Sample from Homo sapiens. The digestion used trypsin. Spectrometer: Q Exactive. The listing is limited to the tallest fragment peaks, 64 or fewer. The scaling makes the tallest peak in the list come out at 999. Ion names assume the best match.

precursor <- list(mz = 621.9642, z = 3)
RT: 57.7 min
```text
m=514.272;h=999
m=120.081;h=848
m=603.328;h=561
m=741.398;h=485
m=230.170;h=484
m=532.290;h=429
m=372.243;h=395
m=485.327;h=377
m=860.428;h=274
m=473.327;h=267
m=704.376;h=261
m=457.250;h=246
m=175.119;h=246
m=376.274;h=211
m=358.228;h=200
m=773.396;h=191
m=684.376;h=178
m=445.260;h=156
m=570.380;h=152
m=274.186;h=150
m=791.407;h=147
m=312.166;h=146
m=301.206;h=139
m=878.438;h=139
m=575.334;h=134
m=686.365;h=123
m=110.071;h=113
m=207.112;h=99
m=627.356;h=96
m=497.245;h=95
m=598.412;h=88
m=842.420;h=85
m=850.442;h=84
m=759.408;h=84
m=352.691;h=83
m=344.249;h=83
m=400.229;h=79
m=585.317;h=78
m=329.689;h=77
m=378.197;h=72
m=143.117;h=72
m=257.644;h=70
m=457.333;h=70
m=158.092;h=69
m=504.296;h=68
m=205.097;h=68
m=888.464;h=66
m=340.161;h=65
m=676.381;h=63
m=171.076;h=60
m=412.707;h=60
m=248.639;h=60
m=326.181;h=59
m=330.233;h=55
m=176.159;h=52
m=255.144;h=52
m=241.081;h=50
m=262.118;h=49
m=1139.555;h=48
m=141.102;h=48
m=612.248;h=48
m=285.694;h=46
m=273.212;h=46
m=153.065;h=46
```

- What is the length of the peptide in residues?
  Peptide length = 17 residues.

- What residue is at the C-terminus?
  Arginine (R).

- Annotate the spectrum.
  immonium F: 120.081
y1-17: 158.092
y1: 175.119
internal-FG: 205.097
cleaved tag: 230.170
internal-FGG: 262.118
y2: 274.186
a1: 330.233
b1: 358.228
y4-98: 400.229
b2: 445.260
y5-98: 457.250
a3: 504.296
b3: 532.290
a4: 575.334
b4-18: 585.317
b4: 603.328
y6: 612.248
y7-98: 627.356
a5: 676.381
y8-98: 684.376
b5-18: 686.365
b5: 704.376
y9-98: 741.398
b6-18: 773.396
b6: 791.407
a7: 850.442
b7-18: 860.428
b7: 878.438
y10-98: 888.464
b10: 1139.555

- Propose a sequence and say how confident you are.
  [+229.1629]-QSSATSSFGGLGGGS[+79.9663]VR [99%]

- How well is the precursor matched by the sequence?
  Expected m/z 621.9648; deviation -1.0 ppm.

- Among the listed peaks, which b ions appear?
  b1, b2, b3, b4, b5, b6, b7 and b10.

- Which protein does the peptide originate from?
  Keratin, type I cytoskeletal 19 (KRT19, P08727), residues 8 to 24.